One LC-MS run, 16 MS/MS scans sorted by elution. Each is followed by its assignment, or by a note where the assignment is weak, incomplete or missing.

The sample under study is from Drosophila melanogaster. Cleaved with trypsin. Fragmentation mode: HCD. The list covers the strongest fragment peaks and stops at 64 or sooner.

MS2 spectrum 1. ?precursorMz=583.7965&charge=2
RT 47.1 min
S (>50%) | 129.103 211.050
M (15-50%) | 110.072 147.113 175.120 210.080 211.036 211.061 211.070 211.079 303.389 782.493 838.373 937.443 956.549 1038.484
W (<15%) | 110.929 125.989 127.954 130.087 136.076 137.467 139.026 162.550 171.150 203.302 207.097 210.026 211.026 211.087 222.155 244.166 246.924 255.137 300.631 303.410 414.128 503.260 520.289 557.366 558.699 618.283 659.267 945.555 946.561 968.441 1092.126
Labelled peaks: 175.120 (y1+ +R), 503.260 (y5+), 618.283 (y6+ +D), 838.373 (y8+ +GY), 937.443 (y9+ +V), 1038.484 (y10+ +T), 136.076 (immonium Y)
Leading candidate: KTVGYDAAADR
Estimated confidence: 90%
Precursor error: +4.9 ppm | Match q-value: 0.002 | Stretches of unproven order: G4-Y5, A7-D10

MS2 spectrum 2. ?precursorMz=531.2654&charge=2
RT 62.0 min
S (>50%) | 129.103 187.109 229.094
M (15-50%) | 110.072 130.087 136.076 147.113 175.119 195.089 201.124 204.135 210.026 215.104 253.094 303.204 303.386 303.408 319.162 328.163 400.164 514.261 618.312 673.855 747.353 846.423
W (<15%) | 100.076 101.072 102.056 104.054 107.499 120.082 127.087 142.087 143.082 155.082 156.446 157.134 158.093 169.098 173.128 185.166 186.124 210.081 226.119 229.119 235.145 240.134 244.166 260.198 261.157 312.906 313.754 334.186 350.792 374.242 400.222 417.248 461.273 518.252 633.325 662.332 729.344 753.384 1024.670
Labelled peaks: 147.113 (y1+ +K), 260.198 (y2+ +L), 374.242 (y3+ +N), 618.312 (y5+ +DE), 747.353 (y6+ +E), 846.423 (y7+ +V), 215.104 (b2+ +DV), 129.103 (y1-H2O+), 130.087 (y1-NH3+), 729.344 (y6-H2O+), 187.109 (a2+), 102.056 (immonium E)
Leading candidate: DVVEDENLK isolated at M+1
Estimated confidence: 99%
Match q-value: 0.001 | Stretches of unproven order: D1-V2, D5-E6

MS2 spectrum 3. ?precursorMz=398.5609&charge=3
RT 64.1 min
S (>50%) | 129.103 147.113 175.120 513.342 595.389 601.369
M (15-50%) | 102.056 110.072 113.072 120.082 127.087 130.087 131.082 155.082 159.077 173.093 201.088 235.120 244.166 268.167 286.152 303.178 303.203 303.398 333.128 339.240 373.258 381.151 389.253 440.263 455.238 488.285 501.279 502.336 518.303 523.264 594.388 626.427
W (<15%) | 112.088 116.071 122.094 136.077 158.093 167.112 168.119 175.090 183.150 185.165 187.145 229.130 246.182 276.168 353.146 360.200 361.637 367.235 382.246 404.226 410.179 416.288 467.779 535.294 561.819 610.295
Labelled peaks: 147.113 (y1+ +K), 246.182 (y2+ +V), 303.203 (y3+ +G), 416.288 (y4+ +I), 513.342 (y5+ +P), 626.427 (y6+ +I), 382.246 (y7++ +H), 467.779 (y9++ +GN), 518.303 (y10++ +T), 561.819 (y11++ +S), 159.077 (b2+ +AS), 129.103 (y1-H2O+), 130.087 (y1-NH3+), 131.082 (a2+), 268.167 (internal-PIG), 367.235 (internal-PIGV), 410.179 (internal-TGNH), 110.072 (immonium H)
Leading candidate: ASTGNHIPIGVK
Estimated confidence: 99%
Precursor error: +3.7 ppm | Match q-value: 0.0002 | Stretches of unproven order: G4-N5

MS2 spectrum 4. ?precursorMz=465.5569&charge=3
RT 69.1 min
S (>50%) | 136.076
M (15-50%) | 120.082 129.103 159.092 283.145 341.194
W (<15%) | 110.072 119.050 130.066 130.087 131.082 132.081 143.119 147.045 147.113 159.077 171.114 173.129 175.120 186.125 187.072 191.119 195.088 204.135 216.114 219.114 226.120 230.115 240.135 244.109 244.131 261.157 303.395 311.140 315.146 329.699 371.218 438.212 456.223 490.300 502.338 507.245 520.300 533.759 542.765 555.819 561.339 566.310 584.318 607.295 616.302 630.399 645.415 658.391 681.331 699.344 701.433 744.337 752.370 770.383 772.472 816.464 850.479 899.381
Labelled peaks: 147.113 (y1+ +K), 204.135 (y2+ +G), 341.194 (y3+ +H), 456.223 (y4+ +N(+0.98)), 584.318 (y5+ +K), 699.344 (y6+ +D), 770.383 (y7+ +A), 507.245 (y9++ +GW), 542.765 (y10++ +A), 616.302 (y11++ +F), 311.140 (b2+ +YF), 129.103 (y1-H2O+), 130.087 (y1-NH3+), 186.125 (y2-H2O+), 438.212 (y4-H2O+), 681.331 (y6-H2O+), 752.370 (y7-H2O+), 533.759 (y10-H2O++), 607.295 (y11-H2O++), 283.145 (a2+), 159.077 (internal-AD-CO), 187.072 (internal-AD), 191.119 (internal-FA-CO), 195.088 (internal-HG), 216.114 (internal-GW-CO), 219.114 (internal-FA), 244.109 (internal-GW), 244.131 (internal-DK), 315.146 (internal-AGW), 110.072 (immonium H), 120.082 (immonium F), 136.076 (immonium Y), 159.092 (immonium W)
Leading candidate: YFAGWADKN(+0.98)HGK
Estimated confidence: 99%
Precursor error: +5.3 ppm | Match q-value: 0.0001 | Stretches of unproven order: G4-W5

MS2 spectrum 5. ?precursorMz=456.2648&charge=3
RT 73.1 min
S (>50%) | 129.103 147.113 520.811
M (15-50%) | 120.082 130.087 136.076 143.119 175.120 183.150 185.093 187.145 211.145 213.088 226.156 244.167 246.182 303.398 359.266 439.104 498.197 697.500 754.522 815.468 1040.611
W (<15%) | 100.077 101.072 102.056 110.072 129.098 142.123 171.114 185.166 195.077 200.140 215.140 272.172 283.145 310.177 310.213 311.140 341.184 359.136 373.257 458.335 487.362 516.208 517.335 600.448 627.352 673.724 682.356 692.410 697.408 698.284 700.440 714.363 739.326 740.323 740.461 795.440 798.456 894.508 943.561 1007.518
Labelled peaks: 147.113 (y1+ +K), 246.182 (y2+ +V), 359.266 (y3+ +L), 458.335 (y4+ +V), 700.440 (y6+ +NQ), 815.468 (y7+ +D), 943.561 (y8+ +K), 1040.611 (y9+ +P), 520.811 (y9++), 211.145 (b2+ +LP), 1007.518 (b9+), 129.103 (y1-H2O+), 130.087 (y1-NH3+), 183.150 (a2+), 341.184 (internal-DPK), 682.356 (internal-PKDNQV), 101.072 (immonium Q)
Leading candidate: LPDPKDNQVLVK isolated at M+1
Estimated confidence: 99%
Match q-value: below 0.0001 | Stretches of unproven order: L1-P2, N7-Q8

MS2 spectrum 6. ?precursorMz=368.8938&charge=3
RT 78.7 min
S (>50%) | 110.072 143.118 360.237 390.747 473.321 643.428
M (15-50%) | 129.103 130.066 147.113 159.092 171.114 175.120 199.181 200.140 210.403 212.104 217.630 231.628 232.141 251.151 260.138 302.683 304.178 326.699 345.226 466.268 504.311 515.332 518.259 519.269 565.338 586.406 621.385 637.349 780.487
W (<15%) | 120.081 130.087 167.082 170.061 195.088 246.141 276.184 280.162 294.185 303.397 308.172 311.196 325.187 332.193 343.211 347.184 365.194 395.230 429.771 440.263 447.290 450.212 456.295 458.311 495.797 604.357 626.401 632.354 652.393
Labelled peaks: 147.113 (y1+ +K), 360.237 (y3+ +GR), 473.321 (y4+ +I), 586.406 (y5+ +L), 643.428 (y6+ +G), 780.487 (y7+ +H), 390.747 (y7++), 447.290 (y8++ +L), 504.311 (y9++ +N), 212.104 (b2+ +PN), 325.187 (b3+ +L), 231.628 (b4++ +H), 519.269 (b5+ +G), 260.138 (b5++), 632.354 (b6+ +L), 129.103 (y1-H2O+), 130.087 (y1-NH3+), 343.211 (y3-NH3+), 456.295 (y4-NH3+), 626.401 (y6-NH3+), 495.797 (y9-NH3++), 604.357 (a6+), 143.118 (internal-GL-CO), 171.114 (internal-GL), 195.088 (internal-HG), 251.151 (internal-LH), 308.172 (internal-LHG), 365.194 (internal-NLH), 110.072 (immonium H)
Leading candidate: PNLHGLIGRK
Estimated confidence: 99%
Precursor error: +2.9 ppm | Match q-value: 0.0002 | Stretches of unproven order: G8-R9

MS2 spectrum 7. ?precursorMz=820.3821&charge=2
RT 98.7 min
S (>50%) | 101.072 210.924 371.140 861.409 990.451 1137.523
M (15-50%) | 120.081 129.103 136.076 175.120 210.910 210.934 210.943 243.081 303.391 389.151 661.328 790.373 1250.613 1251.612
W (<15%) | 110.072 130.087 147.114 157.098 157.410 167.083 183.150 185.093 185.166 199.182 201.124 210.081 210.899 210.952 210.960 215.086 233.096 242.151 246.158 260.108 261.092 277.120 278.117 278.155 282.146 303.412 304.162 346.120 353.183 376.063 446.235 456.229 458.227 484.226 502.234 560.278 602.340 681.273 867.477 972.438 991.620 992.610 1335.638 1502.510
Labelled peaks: 175.120 (y1+ +R), 246.158 (y2+ +A), 446.235 (y4+ +EA), 560.278 (y5+ +N), 661.328 (y6+ +T), 790.373 (y7+ +E), 861.409 (y8+ +A), 990.451 (y9+ +E), 1137.523 (y10+ +F), 1250.613 (y11+ +L), 261.092 (b2+ +EM), 389.151 (b3+ +Q), 502.234 (b4+ +L), 972.438 (y9-H2O+), 243.081 (b2-H2O+), 371.140 (b3-H2O+), 484.226 (b4-H2O+), 233.096 (a2+), 242.151 (internal-QL), 260.108 (internal-MQ), 277.120 (internal-FE), 101.072 (immonium Q), 120.081 (immonium F), 1251.612 (y11+ 13C)
Leading candidate: EMQLFEAETNEAAR isolated at M+1
Estimated confidence: 99%
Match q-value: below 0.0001 | Stretches of unproven order: E1-M2, E11-A12

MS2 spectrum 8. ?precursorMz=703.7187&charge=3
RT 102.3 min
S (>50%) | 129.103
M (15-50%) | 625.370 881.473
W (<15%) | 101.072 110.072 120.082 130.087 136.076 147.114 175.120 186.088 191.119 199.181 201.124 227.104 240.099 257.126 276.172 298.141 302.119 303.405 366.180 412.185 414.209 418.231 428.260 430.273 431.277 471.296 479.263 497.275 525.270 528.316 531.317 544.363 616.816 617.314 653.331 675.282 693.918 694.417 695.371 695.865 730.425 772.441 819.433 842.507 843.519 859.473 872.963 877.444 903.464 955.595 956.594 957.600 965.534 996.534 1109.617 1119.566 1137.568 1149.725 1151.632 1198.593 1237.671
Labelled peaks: 147.114 (y1+ +K), 471.296 (y4+ +PNI), 528.316 (y5+ +G), 625.370 (y6+ +P), 772.441 (y7+ +F), 859.473 (y8+ +S), 996.534 (y9+ +H), 1109.617 (y10+ +L), 1237.671 (y11+ +Q), 881.473 (y16++), 819.433 (b15++), 129.103 (y1-H2O+), 130.087 (y1-NH3+), 872.963 (y16-NH3++), 191.119 (a2+), 298.141 (internal-PEA), 366.180 (internal-PGPN), 412.185 (internal-PEAN), 479.263 (internal-PGPNI), 525.270 (internal-PEANL), 653.331 (internal-PEANLQ), 101.072 (immonium Q), 110.072 (immonium H), 120.082 (immonium F)
Leading candidate: AFKPEANLQLHSFPGPNIK isolated at M+1
Estimated confidence: 99%
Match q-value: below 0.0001 | Stretches of unproven order: A1-K3, P4-L8, P16-I18

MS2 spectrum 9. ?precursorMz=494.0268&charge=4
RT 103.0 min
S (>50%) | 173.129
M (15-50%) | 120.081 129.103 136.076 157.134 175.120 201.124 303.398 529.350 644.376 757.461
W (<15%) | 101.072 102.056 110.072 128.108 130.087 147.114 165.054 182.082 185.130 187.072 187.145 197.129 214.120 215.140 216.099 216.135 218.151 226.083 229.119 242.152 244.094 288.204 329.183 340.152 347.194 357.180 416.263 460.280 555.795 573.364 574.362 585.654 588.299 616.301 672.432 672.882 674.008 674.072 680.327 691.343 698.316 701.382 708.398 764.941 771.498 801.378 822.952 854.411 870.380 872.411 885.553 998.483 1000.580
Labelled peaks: 175.120 (y1+ +R), 288.204 (y2+ +I), 416.263 (y3+ +Q), 529.350 (y4+ +I), 644.376 (y5+ +D), 757.461 (y6+ +I), 885.553 (y7+ +K), 1000.580 (y8+ +D), 672.882 (y11++ +SKE), 708.398 (y12++ +A), 764.941 (y13++ +L), 201.124 (b2+ +SL), 329.183 (b3+ +Q), 173.129 (a2+), 157.134 (internal-LA-CO), 185.130 (internal-LA), 216.099 (internal-QD-CO), 216.135 (internal-SK), 229.119 (internal-DL), 242.152 (internal-LQ), 244.094 (internal-QD), 357.180 (internal-LQD), 101.072 (immonium Q), 102.056 (immonium E)
Leading candidate: SLQDLASKEDKIDIQIR isolated at M+1
Estimated confidence: 99%
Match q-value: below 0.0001 | Stretches of unproven order: S1-L2, S7-E9

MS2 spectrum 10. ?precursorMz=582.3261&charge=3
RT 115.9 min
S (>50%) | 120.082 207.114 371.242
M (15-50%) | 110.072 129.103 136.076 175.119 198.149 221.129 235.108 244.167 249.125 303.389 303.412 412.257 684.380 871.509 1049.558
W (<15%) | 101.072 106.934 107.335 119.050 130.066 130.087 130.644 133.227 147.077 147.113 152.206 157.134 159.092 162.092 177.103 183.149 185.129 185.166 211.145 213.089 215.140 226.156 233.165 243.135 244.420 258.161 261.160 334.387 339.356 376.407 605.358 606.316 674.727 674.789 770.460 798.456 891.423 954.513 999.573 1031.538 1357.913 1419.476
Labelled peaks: 147.113 (y1+ +K), 244.167 (y2+ +P), 412.257 (y4+ +PA), 770.460 (y7+ +MKV), 871.509 (y8+ +T), 999.573 (y9+ +Q), 605.358 (y11++ +PL), 235.108 (b2+ +SF), 129.103 (y1-H2O+), 130.087 (y1-NH3+), 226.156 (y2-H2O+), 207.114 (a2+), 101.072 (immonium Q), 120.082 (immonium F)
Leading candidate: SFIADPLQTMKVPAPK isolated at M+2
Estimated confidence: 99%
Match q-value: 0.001 | Stretches of unproven order: S1-F2, I3-D5, P6-L7, M10-V12, P13-A14

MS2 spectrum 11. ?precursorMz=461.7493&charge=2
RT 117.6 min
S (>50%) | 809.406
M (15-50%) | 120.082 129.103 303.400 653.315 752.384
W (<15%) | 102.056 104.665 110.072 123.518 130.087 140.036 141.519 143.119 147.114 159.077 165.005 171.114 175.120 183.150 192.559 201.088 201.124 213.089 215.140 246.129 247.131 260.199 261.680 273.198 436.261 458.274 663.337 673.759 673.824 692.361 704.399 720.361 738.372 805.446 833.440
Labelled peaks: 653.315 (y6+), 752.384 (y7+ +V), 809.406 (y8+ +G), 171.114 (b2+ +IG), 704.399 (b7+), 833.440 (b8+ +E), 201.088 (y2-H2O+), 143.119 (a2+), 805.446 (a8+), 102.056 (immonium E)
Leading candidate: IGVGLELEA and a sodium ion in place of a proton (+21.982 Da), position not fixed by the fragments
Estimated confidence: 90%

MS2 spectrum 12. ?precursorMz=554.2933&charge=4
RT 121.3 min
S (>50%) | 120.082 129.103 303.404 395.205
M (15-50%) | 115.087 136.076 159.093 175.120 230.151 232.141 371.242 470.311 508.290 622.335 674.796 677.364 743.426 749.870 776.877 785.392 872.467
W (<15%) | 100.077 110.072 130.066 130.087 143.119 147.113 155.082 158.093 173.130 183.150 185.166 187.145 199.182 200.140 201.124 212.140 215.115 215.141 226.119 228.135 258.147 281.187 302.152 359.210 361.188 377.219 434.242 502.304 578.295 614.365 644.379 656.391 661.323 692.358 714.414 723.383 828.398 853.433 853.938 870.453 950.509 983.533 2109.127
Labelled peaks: 175.120 (y1+ +R), 232.141 (y2+ +G), 395.205 (y3+ +Y), 508.290 (y4+ +L), 622.335 (y5+ +N), 723.383 (y6+ +T), 870.453 (y7+ +F), 983.533 (y8+ +I), 692.358 (y11++ +EDR), 749.870 (y12++ +D), 785.392 (y13++ +A), 230.151 (b2+ +TK), 377.219 (b3+ +F), 434.242 (b4+ +G), 644.379 (b6+ +PL), 853.433 (b15++), 158.093 (y1-NH3+), 215.115 (y2-NH3+), 776.877 (y13-NH3++), 212.140 (b2-H2O+), 359.210 (b3-H2O+), 155.082 (internal-GP), 200.140 (internal-NL-CO), 228.135 (internal-NL), 302.152 (internal-FGP), 120.082 (immonium F), 136.076 (immonium Y), 853.938 (b15++ 13C)
Leading candidate: TKFGPLADEDRIFTNLYGR isolated at M+1
Estimated confidence: 99%
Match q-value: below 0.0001 | Stretches of unproven order: T1-K2, P5-L6, E9-R11

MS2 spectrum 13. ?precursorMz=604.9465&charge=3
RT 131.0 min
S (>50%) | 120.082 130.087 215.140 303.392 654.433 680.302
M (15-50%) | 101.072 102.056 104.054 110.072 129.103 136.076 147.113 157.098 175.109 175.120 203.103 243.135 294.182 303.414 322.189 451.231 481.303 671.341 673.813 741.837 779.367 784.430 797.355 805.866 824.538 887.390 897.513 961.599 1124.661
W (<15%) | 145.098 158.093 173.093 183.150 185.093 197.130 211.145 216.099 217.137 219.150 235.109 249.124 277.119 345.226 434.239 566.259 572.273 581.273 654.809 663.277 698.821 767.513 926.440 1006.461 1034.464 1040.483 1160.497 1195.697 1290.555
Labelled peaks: nothing assigned
Leading candidate: unknown

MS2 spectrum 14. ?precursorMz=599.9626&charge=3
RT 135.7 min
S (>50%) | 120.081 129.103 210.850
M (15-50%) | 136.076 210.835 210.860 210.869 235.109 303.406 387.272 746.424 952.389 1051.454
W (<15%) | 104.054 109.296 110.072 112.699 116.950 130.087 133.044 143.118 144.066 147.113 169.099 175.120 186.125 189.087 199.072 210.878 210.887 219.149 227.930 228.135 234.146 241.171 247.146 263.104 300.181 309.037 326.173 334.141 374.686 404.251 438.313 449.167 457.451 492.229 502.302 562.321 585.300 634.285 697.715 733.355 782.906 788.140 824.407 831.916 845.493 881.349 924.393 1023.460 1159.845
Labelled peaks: 175.120 (y1+ +R), 387.272 (y3+ +LV), 502.302 (y4+ +D), 300.181 (y5++ +P), 746.424 (y6+ +F), 845.493 (y7+ +V), 881.349 (b7+), 952.389 (b8+ +A), 1051.454 (b9+ +V), 924.393 (a8+), 1023.460 (a9+), 326.173 (internal-PDL), 104.054 (immonium M), 120.081 (immonium F)
Leading candidate: DESRDFMAVFPDLVR isolated at M+1
Estimated confidence: 99%
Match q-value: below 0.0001 | Stretches of unproven order: D1-M7, L13-V14

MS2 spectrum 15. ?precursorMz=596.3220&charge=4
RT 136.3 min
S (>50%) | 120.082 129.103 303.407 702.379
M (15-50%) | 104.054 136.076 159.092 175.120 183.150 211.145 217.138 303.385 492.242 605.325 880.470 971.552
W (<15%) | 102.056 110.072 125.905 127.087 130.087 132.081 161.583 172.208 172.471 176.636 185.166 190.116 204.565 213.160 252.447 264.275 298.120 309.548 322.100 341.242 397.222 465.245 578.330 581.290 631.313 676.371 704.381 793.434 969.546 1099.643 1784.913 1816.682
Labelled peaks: 175.120 (y1+ +R), 492.242 (y3+ +WM), 605.325 (y4+ +L), 702.379 (y5+ +P), 971.552 (y8+ +GLV), 1099.643 (y9+ +K), 631.313 (b5+), 880.470 (b16-NH3++), 217.138 (a2+), 183.150 (internal-PL-CO), 185.166 (internal-LV-CO), 211.145 (internal-PL), 213.160 (internal-LV), 397.222 (internal-PLW), 102.056 (immonium E), 104.054 (immonium M), 120.082 (immonium F), 136.076 (immonium Y), 159.092 (immonium W)
Leading candidate: MLKEEGVNAFYKGLVPLWMR isolated at M+1
Estimated confidence: 90%
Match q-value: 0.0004 | Stretches of unproven order: M1-E5, G6-Y11, G13-V15, W18-M19

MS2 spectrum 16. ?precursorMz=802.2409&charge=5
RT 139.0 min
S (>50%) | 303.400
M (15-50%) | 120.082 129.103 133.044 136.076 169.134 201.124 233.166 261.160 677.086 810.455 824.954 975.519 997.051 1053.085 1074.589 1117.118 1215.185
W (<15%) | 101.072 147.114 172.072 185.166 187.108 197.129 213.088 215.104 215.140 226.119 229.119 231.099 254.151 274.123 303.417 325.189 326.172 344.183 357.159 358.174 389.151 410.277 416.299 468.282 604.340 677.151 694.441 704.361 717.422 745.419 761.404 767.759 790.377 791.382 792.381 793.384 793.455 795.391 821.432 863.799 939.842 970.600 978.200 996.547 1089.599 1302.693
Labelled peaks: 147.114 (y1+ +K), 416.299 (y3+ +IR), 824.954 (y13++), 996.547 (y16++ +TNK), 1053.085 (y17++ +L), 1117.118 (y19++ +GA), 1215.185 (y21++ +PV), 810.455 (y21+++), 863.799 (y22+++ +C(+57.02)), 939.842 (y24+++ +DL), 261.160 (b2+ +LF), 604.340 (b5+ +LTE), 717.422 (b6+ +L), 975.519 (b9+ +SGN), 1074.589 (b10+ +V), 1302.693 (b12+ +ID), 129.103 (y1-H2O+), 233.166 (a2+), 254.151 (internal-PVG), 325.189 (internal-PVGA), 326.172 (internal-LTE-H2O), 344.183 (internal-LTE), 357.159 (internal-C(+57.02)PV), 358.174 (internal-SGNV), 389.151 (internal-DLC(+57.02)), 120.082 (immonium F), 133.044 (immonium C(cam)), 136.076 (immonium Y), 997.051 (y16++ 13C)
Leading candidate: LFLTELSGNVIDLC(+57.02)PVGALTNKPYSFVARPWEIRK isolated at M+3
Estimated confidence: 90%
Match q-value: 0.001 | Stretches of unproven order: L1-F2, L3-E5, S7-N9, P15-V16, G17-A18, T20-K22, P23-E32, I33-R34